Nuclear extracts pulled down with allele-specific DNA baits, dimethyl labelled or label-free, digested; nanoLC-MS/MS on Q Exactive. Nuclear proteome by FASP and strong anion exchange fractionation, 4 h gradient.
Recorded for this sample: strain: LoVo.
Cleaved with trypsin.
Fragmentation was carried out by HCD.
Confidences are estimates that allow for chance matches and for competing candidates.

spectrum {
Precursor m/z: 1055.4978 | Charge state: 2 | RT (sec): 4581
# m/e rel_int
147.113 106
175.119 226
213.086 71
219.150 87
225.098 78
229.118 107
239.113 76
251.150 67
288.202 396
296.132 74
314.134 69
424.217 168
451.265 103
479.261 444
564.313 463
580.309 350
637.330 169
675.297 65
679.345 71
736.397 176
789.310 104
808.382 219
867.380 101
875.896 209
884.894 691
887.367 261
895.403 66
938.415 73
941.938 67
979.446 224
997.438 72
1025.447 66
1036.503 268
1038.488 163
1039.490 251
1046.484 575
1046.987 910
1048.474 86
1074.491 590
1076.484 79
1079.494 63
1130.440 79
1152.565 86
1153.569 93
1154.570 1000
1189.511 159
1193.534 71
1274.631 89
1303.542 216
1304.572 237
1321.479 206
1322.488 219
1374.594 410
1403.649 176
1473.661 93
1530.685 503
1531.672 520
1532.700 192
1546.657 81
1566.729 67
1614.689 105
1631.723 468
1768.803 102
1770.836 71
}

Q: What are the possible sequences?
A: DLIHTGVANDHEEDFELR (99%)

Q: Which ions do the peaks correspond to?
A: precursor-NH3++ at 1046.987; y15++ at 884.894; y8+ at 1074.491; precursor-H2O++ at 1046.484; y13+ at 1530.685; y14+ at 1631.723; y4+ at 564.313; b4+ at 479.261; y11+ at 1374.594; y2+ at 288.202; b5+ at 580.309; b10+ at 1036.503; y1+ at 175.119; y6+ at 808.382; y10+ at 1303.542; y15-H2O++ at 875.896; b7+ at 736.397; b6+ at 637.330; y9+ at 1189.511; b2+ at 229.118; y14-NH3+ at 1614.689; a4+ at 451.265; y15+ at 1768.803; y12+ at 1473.661; b14+ at 1546.657; HT internal at 239.113; y5+ at 679.345; IH internal at 251.150

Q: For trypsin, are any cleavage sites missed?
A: It has none.

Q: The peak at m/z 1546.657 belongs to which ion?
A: m/z 1546.657 is due to b14+, that is, the first 14 residues (DLIHTGVANDHEED), charge 1+.